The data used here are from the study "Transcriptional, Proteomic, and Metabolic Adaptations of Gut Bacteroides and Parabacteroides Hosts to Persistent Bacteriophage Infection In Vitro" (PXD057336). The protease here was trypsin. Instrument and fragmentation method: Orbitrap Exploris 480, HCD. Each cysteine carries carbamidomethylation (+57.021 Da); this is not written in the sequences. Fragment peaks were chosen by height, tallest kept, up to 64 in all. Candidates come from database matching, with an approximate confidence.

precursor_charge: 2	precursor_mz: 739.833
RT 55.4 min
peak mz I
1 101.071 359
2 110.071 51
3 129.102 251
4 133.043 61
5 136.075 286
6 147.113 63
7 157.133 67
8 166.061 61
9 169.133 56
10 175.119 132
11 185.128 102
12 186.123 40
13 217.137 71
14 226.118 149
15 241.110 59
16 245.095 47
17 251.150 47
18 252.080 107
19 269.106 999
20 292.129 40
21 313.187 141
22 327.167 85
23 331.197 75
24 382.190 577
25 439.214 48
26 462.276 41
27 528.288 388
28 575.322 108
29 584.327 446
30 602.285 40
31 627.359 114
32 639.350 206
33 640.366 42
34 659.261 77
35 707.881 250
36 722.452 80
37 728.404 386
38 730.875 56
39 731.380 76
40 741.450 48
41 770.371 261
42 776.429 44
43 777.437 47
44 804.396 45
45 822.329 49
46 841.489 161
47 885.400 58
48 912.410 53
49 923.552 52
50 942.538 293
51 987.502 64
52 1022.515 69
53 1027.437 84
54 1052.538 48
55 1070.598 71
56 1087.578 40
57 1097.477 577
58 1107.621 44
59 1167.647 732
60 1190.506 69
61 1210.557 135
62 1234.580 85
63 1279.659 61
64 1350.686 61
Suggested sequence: MHIPDDPAYYEK, 99%
Mods: none; Theoretical neutral mass: 1477.6548 Da; Intensity explained: 36%; Cleavages seen: 7 of 11; Measured neutral mass: 1477.651 Da; Order not fixed by the main ion series: M1-H2, P4-D5, P7-A8, Y10-E11
Annotated peaks:
mz,ion
110.071,Imm-H
129.102,y1-H2O
136.075,Imm-Y
147.113,y1
241.110,a2
269.106,b2
382.190,b3
439.214,y3
602.285,y4
770.371,y6
885.400,y7
1097.477,y9
1210.557,y10
Likely co-fragmented peptide: LAQPQTITVPAGQR/2 at m/z 740.42, with y1 175.119, b2 185.128, b3 313.187, y5 528.288, y6 627.359, b6 639.350, y7 728.404, y8 841.489, y9 942.538, y10 1070.598, y11 1167.647